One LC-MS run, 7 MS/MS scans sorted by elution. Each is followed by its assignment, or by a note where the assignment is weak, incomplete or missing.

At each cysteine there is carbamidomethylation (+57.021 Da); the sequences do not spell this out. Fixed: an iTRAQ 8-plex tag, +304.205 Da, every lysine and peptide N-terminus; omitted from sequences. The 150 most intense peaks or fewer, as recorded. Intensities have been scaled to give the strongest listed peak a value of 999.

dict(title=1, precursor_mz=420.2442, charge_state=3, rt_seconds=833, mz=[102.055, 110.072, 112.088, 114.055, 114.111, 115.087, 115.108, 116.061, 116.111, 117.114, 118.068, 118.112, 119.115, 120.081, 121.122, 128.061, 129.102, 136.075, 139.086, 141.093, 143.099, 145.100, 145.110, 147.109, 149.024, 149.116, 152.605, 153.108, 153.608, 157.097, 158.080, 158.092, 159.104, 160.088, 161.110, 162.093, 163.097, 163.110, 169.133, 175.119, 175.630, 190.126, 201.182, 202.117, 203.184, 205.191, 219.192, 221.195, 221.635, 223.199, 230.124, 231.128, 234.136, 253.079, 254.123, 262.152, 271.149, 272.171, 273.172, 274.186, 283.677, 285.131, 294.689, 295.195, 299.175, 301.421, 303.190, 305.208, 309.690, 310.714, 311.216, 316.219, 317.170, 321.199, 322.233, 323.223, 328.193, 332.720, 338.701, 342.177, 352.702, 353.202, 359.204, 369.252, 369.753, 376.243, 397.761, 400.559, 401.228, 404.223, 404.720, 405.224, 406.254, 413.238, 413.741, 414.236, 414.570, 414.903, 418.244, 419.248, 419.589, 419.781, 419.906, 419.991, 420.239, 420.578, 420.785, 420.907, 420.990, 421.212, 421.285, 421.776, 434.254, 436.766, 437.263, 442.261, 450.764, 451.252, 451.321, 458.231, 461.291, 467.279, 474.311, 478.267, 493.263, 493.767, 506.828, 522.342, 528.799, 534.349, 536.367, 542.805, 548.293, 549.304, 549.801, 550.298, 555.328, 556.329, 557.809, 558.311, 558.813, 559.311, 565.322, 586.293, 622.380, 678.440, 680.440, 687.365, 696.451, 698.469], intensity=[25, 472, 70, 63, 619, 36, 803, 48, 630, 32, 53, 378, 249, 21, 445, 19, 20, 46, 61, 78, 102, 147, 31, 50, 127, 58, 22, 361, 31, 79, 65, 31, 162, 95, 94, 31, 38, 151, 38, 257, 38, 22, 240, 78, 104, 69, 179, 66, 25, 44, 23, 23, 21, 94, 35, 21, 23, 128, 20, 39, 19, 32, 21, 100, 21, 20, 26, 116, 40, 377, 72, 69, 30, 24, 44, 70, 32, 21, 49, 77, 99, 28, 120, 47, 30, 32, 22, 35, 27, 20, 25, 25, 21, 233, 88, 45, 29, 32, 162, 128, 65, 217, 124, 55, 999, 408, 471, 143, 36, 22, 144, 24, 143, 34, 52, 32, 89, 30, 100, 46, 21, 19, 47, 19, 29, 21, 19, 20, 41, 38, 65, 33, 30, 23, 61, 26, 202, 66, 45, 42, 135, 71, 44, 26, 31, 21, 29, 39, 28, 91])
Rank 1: ENRPVPSR
Confidence: 90%
Close rivals: n/a
Monoisotopic mass: 1257.7096 Da | Precursor mass error: +0.9 ppm
Fragment ions: 115.108 = reporter, 116.111 = reporter, 114.111 = reporter, 121.122 = reporter, 118.112 = reporter, 175.119 = y1+, 119.115 = reporter, 413.238 = y7++, 555.328 = y5+, 434.254 = b1+, 359.204 = y3+, 352.702 = b3++, 450.764 = b5++, 413.741 = y7++ M+1, 342.177 = y3-NH3+, 112.088 = R-NH3 immonium, 556.329 = y5+ M+1, 414.236 = prec-H2O+++, 687.365 = b3-NH3+, 542.805 = b7++, 414.903 = prec-H2O+++ M+2, 117.114 = reporter, 158.092 = y1-NH3+, 548.293 = b2+, 414.570 = prec-H2O+++ M+1, 353.202 = b3++ M+1, 401.228 = b4++, 102.055 = E immonium, 404.720 = y7-NH3++, 405.224 = y7-NH3++ M+1, 406.254 = a1+, 262.152 = y2+

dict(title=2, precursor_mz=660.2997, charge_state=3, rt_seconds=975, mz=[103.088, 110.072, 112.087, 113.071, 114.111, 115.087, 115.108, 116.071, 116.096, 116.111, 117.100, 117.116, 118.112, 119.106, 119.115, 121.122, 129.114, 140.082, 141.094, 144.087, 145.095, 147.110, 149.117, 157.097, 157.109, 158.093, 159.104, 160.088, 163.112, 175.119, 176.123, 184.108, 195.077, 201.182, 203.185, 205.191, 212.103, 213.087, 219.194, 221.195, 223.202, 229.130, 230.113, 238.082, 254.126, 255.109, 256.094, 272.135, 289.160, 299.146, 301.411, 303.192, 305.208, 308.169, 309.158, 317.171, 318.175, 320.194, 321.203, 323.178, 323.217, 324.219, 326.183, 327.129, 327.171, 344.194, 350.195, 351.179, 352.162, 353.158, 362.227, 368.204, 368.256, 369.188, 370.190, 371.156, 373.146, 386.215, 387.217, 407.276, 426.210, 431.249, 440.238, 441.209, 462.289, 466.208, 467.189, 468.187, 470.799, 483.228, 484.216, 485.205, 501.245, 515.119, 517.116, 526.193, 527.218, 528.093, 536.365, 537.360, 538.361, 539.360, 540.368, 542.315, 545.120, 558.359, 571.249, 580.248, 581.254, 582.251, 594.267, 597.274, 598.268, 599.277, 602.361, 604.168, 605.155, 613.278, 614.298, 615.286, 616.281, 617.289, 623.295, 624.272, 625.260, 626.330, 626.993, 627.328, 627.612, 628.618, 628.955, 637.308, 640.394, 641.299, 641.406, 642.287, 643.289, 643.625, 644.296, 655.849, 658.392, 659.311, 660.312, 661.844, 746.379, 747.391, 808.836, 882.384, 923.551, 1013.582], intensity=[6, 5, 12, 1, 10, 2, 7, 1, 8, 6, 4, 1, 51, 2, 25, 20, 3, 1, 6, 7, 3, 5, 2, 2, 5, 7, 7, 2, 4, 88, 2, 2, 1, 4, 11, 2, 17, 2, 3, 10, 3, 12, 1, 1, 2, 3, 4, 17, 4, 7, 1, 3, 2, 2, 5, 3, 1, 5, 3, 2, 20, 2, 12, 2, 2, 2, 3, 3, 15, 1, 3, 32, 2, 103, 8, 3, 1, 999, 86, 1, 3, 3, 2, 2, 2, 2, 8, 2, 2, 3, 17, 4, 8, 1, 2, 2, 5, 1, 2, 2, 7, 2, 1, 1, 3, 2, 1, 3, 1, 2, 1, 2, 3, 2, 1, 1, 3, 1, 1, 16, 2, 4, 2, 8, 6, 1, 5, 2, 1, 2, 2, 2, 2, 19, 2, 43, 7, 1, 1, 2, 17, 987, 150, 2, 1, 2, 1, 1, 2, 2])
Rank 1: unassigned

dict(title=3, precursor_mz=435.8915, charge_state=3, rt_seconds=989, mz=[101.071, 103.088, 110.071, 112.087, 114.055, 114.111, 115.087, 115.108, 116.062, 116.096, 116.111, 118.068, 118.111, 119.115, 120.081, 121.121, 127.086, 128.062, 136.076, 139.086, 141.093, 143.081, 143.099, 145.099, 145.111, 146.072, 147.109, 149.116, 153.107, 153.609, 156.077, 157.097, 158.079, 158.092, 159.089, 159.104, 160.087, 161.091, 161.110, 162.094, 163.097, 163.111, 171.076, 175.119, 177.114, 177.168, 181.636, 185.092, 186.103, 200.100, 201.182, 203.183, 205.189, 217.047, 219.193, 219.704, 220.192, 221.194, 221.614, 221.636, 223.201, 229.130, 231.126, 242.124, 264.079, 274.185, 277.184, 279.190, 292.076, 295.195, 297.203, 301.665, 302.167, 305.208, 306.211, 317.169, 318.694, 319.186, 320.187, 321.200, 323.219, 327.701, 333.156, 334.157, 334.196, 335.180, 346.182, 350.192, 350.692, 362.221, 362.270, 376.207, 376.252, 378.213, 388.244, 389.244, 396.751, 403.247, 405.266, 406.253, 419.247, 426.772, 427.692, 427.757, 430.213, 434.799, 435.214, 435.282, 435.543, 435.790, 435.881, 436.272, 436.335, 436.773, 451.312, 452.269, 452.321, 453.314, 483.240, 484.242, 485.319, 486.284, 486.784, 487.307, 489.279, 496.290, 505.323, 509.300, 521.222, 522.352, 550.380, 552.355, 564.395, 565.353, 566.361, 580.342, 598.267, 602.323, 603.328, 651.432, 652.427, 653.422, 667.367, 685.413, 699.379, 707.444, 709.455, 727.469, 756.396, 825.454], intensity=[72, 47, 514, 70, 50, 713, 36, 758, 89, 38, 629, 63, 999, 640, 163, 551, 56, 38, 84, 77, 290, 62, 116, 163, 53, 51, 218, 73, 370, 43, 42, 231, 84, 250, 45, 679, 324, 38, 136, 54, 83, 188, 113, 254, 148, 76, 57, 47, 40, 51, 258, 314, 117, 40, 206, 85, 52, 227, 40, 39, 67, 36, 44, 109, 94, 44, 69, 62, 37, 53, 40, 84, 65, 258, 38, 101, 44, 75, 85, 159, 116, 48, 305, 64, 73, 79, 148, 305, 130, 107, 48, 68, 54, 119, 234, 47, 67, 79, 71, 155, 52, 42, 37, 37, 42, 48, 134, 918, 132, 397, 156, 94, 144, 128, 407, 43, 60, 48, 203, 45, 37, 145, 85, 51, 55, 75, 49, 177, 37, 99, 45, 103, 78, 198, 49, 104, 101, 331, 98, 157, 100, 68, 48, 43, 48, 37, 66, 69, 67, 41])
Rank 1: FGAQDHGNR
Confidence: 80%
Close rivals: other - 20%
Fragment ions: 118.111 = reporter, 115.108 = reporter, 114.111 = reporter, 119.115 = reporter, 116.111 = reporter, 121.121 = reporter, 110.071 = H immonium, 175.119 = y1+, 158.092 = y1-NH3+, 483.240 = y4+, 509.300 = b2+, 346.182 = y3+, 242.124 = y4++, 580.342 = b3+, 598.267 = y5+, 101.071 = Q immonium, 112.087 = R-NH3 immonium, 484.242 = y4+ M+1, 430.213 = prec-NH3+++, 427.692 = y8++

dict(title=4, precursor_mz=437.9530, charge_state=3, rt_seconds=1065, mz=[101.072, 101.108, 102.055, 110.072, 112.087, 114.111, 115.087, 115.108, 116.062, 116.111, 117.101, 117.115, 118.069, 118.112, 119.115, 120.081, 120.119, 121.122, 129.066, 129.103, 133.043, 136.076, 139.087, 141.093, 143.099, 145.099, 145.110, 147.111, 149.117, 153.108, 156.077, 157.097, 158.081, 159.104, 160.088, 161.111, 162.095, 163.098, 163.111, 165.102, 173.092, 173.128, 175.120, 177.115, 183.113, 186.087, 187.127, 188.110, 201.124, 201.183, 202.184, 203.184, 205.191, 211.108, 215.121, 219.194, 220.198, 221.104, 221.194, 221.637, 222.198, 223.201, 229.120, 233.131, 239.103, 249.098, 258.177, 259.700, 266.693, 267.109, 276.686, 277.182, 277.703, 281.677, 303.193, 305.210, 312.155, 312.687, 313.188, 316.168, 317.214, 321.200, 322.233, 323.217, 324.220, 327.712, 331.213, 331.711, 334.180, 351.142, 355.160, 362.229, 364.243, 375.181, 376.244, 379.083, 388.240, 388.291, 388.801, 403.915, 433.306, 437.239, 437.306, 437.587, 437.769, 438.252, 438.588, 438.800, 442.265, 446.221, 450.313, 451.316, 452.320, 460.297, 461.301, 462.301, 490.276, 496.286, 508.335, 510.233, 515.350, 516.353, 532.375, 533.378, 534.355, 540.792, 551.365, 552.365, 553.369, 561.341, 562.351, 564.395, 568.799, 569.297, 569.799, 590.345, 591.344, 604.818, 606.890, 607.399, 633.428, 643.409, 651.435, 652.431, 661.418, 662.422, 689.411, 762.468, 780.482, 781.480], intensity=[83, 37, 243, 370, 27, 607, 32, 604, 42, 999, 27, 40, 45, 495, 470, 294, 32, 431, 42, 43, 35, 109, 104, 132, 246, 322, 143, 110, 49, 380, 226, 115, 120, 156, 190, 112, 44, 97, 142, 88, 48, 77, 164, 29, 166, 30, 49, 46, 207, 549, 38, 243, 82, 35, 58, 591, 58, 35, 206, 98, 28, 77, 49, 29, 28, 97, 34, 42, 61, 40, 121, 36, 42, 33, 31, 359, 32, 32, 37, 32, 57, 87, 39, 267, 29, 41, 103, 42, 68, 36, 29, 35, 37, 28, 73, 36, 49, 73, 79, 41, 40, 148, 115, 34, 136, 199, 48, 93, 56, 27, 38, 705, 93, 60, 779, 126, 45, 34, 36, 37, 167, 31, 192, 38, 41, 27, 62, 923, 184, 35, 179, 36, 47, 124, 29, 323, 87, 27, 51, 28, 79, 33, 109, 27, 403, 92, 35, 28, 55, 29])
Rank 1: GVTVSLK
Confidence: 75%
Close rivals: other - 25%
Fragment ions: 116.111 = reporter, 461.301 = b2+, 451.316 = y1+, 114.111 = reporter, 115.108 = reporter, 118.112 = reporter, 119.115 = reporter, 121.122 = reporter, 661.418 = b4+, 305.210 = intact tag, 562.351 = b3+, 462.301 = b2+ M+1, 651.435 = y3+, 452.320 = y1+ M+1, 662.422 = b4+ M+1, 633.428 = y3-H2O+, 317.214 = y3-H2O++, 534.355 = a3+, 433.306 = a2+, 117.115 = reporter, 564.395 = y2+, 362.229 = b1+, 643.409 = b4-H2O+, 120.119 = reporter, 117.101 = reporter

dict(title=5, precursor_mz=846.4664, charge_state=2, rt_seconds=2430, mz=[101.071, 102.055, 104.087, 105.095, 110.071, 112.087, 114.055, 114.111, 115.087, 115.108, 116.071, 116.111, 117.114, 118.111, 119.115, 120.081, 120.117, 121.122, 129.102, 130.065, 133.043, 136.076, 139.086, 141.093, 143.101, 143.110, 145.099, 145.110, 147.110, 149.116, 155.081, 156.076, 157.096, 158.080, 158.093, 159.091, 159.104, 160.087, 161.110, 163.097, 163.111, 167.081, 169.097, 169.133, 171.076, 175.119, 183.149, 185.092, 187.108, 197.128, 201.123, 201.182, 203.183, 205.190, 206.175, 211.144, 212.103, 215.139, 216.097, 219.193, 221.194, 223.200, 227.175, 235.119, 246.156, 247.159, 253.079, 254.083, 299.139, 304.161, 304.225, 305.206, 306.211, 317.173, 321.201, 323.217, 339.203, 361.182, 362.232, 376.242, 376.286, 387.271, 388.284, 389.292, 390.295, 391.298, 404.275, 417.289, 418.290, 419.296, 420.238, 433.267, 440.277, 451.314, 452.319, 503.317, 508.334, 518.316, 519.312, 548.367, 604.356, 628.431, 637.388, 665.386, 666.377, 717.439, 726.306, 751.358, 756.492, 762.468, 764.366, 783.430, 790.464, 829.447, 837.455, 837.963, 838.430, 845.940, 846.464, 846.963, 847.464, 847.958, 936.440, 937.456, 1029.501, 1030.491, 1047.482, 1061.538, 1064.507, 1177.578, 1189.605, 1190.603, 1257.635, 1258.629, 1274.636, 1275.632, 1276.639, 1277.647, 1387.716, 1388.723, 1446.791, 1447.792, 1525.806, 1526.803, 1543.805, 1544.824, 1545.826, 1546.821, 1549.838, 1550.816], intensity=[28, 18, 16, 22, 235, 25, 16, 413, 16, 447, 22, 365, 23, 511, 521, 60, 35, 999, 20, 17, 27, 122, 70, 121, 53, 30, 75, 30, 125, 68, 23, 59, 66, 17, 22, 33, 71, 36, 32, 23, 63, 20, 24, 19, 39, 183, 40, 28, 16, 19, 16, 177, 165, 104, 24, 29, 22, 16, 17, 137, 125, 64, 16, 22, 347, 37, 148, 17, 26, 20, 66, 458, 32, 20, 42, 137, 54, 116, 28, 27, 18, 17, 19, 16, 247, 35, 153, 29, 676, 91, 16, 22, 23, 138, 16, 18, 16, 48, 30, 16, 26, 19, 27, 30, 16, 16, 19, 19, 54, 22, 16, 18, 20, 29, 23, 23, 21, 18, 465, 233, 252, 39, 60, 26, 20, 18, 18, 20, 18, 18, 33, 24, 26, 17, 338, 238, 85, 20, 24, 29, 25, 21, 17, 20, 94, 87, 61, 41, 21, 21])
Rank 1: IPIQPISYDDAR
Confidence: 90%
Close rivals: n/a
Monoisotopic mass: 1690.9197 Da | Precursor mass error: -0.9 ppm
Fragment ions: 121.122 = reporter, 418.290 = b1+, 119.115 = reporter, 118.111 = reporter, 846.464 = prec++, 115.108 = reporter, 114.111 = reporter, 116.111 = reporter, 246.156 = y2+, 1274.636 = y11+, 847.464 = prec++ M+2, 390.295 = a1+, 1275.632 = y11+ M+1, 846.963 = prec++ M+1, 175.119 = y1+, 136.076 = Y immonium, 361.182 = y3+, 419.296 = b1+ M+1, 1276.639 = y11+ M+2, 936.440 = y8+, 756.492 = b4+, 339.203 = int. PIQ, 847.958 = prec++ M+3, 247.159 = y2+ M+1, 120.117 = reporter, 391.298 = a1+ M+1, 101.071 = Q immonium, 1446.791 = b10+, 112.087 = R-NH3 immonium, 837.455 = prec-H2O++, 117.114 = reporter, 837.963 = prec-H2O++ M+1, 158.093 = y1-NH3+, 1447.792 = b10+ M+1, 1277.647 = y11+ M+3, 726.306 = y6+, 628.431 = b3+, 1177.578 = y10+, 1047.482 = y9-NH3+, 1064.507 = y9+

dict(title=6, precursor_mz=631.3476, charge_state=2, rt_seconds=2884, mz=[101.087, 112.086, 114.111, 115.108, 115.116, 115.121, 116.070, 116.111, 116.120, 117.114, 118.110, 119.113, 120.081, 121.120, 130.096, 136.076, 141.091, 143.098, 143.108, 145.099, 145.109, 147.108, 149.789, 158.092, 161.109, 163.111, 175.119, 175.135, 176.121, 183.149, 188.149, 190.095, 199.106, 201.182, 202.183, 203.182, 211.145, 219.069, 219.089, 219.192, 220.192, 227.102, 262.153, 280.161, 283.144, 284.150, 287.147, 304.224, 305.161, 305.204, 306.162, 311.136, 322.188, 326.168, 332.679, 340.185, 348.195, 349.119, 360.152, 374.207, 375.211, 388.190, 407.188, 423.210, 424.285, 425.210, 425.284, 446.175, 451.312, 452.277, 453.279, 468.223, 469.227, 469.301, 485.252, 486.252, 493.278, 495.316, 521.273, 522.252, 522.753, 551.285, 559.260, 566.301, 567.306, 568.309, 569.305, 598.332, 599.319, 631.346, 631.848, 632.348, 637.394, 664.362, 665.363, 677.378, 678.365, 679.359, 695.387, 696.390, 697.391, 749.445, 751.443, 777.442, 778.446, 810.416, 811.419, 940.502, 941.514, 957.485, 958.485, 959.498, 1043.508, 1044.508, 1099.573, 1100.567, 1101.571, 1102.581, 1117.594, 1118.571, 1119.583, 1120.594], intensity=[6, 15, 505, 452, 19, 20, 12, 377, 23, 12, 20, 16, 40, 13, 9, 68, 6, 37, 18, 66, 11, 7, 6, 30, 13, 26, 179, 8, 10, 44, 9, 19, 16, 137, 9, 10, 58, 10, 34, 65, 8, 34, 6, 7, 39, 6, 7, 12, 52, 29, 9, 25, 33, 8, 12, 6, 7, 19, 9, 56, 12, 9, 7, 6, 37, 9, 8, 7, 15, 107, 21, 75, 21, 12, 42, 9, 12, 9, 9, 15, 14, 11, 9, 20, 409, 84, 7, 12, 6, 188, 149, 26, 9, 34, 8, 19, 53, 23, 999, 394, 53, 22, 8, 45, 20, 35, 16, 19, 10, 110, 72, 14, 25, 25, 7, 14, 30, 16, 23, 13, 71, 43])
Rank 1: FDPIYFR
Confidence: 95%
Close rivals: n/a
Monoisotopic mass: 1260.6810 Da | Precursor mass error: -0.3 ppm
Fragment ions: 695.387 = y5+, 114.111 = reporter, 115.108 = reporter, 567.306 = b2+, 696.390 = y5+ M+1, 116.111 = reporter, 631.346 = prec++, 175.119 = y1+, 631.848 = prec++ M+1, 452.277 = b1+, 568.309 = b2+ M+1, 468.223 = y3-NH3+, 136.076 = Y immonium, 211.145 = int. PI, 374.207 = int. PIY, 678.365 = y5-NH3+, 697.391 = y5+ M+2, 305.161 = y2-NH3+, 777.442 = b4+, 183.149 = int. PI-CO, 485.252 = y3+, 283.144 = int. YF-CO, 424.285 = a1+, 810.416 = y6+, 664.362 = b3+, 322.188 = y2+, 158.092 = y1-NH3+, 632.348 = prec++ M+2, 311.136 = int. YF, 116.120 = reporter, 749.445 = a4+, 469.227 = y3-NH3+ M+1, 453.279 = b1+ M+1, 778.446 = b4+ M+1, 115.121 = reporter, 118.110 = reporter, 115.116 = reporter, 940.502 = b5+, 119.113 = reporter, 811.419 = y6+ M+1, 112.086 = R-NH3 immonium, 121.120 = reporter, 117.114 = reporter, 375.211 = int. PIY M+1, 598.332 = y4+, 176.121 = y1+ M+1, 941.514 = b5+ M+1, 306.162 = y2-NH3+ M+1, 486.252 = y3+ M+1, 521.273 = int. PIYF, 665.363 = b3+ M+1, 348.195 = y5++, 284.150 = int. YF-CO M+1

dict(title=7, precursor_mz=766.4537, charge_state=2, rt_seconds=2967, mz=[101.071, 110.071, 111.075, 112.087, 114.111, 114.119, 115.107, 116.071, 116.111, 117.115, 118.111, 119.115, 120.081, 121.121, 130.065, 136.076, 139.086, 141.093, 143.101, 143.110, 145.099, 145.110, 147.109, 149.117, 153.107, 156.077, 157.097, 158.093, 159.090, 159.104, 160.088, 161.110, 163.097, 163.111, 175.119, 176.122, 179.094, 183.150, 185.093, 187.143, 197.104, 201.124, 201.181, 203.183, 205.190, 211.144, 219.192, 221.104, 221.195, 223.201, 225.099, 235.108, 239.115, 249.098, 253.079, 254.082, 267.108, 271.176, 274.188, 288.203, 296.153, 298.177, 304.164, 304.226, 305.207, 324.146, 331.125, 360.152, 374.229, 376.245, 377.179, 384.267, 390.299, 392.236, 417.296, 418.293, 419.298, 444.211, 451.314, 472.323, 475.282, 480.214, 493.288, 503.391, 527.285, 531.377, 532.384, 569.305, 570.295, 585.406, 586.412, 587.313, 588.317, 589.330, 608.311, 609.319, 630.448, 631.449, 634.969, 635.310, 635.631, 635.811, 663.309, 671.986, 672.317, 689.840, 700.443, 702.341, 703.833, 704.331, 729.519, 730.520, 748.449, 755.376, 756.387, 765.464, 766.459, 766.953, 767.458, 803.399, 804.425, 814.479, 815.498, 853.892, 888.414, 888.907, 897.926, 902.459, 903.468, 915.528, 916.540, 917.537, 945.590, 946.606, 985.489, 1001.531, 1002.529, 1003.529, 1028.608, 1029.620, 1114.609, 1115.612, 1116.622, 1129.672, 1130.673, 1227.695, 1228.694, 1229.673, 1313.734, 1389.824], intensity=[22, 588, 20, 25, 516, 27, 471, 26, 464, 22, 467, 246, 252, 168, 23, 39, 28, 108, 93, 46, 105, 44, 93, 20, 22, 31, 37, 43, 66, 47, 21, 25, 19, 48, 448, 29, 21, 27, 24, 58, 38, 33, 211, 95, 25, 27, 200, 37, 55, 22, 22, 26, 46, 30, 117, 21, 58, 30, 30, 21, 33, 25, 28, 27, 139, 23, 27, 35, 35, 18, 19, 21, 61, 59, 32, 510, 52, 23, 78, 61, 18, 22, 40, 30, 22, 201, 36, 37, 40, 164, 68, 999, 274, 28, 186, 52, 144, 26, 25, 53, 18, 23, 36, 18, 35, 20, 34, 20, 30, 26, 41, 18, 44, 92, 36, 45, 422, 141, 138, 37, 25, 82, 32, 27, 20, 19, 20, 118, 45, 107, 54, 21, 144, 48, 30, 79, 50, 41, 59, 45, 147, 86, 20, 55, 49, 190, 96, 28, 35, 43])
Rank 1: LLVVTDPISDR
Confidence: 80%
Close rivals: other - 20%
Fragment ions: 587.313 = y5+, 114.111 = reporter, 418.293 = b1+, 115.107 = reporter, 118.111 = reporter, 116.111 = reporter, 175.119 = y1+, 588.317 = y5+ M+1, 119.115 = reporter, 531.377 = b2+, 121.121 = reporter, 1114.609 = y10+, 630.448 = b3+, 945.590 = b6+, 902.459 = y8+, 1115.612 = y10+ M+1, 1001.531 = y9+, 390.299 = a1+, 419.298 = b1+ M+1, 1002.529 = y9+ M+1, 903.468 = y8+ M+1, 158.093 = y1-NH3+, 729.519 = b4+, 1003.529 = y9+ M+2, 570.295 = y5-NH3+, 803.399 = y7+, 569.305 = y5-H2O+, 532.384 = b2+ M+1, 360.152 = y3-NH3+, 503.391 = a2+, 176.122 = y1+ M+1, 114.119 = reporter, 631.449 = b3+ M+1, 112.087 = R-NH3 immonium, 298.177 = int. PIS, 117.115 = reporter, 702.341 = y6+, 1116.622 = y10+ M+2, 377.179 = y3+, 730.520 = b4+ M+1

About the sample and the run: Sampled organism(s): Penaeus vannamei. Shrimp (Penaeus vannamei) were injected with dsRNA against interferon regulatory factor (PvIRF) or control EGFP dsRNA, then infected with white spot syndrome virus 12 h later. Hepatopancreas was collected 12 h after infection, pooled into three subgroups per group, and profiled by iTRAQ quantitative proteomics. The sample: material: hepatopancreas; treatment: white spot syndrome virus infection; time: 12 h post infection. Digested with trypsin. Data were collected on Q Exactive HF.